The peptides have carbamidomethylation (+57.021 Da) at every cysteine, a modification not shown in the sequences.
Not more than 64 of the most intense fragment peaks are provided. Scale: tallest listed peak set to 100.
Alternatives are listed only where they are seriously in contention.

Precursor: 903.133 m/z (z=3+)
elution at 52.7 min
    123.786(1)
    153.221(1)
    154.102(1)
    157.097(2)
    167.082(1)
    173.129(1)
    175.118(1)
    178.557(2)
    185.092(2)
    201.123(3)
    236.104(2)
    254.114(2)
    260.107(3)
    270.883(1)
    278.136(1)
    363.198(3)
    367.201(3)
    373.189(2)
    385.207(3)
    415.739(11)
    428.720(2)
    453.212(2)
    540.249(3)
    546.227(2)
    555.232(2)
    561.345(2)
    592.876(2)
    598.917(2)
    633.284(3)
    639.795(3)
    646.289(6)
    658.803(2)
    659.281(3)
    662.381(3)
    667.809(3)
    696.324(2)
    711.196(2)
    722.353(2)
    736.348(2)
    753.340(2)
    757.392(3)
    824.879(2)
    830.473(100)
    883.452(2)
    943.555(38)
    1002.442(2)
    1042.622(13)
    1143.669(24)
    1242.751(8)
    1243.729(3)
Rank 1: QMLPSSITM[Oxidation]SQGGMVTVIPATVVTSR
Estimated confidence: 0.75
Alternative assignments: QMLPSSITMSQGGM[Oxidation]VTVIPATVVTSR (0.15)
The peaks do not settle the modification site.
Protein: TOX high mobility group box family member 4 (TOX4, O94842)
Protein positions: 373-398
Protein's organism: Homo sapiens
Precursor neutral mass: 2706.377 Da
Peak annotations (best match):
- y1, 175.118
- y3, 363.198
- y6, 662.381
- y8, 830.473
- y8++, 415.739
- y9, 943.555
- y10, 1042.622
- y11, 1143.669
- b2, 260.107
- b3, 373.189
- b7, 757.392
- b4-NH3, 453.212
- b5-NH3, 540.249
- int PS-CO, 157.097
- int PS-H2O, 167.082
- int SI-CO, 173.129
- int PS, 185.092
- int SI, 201.123
- int LPSS, 385.207

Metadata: The sample was taken from Homo sapiens. Proteins were proteolysed with trypsin. MS2 fragmentation method: HCD.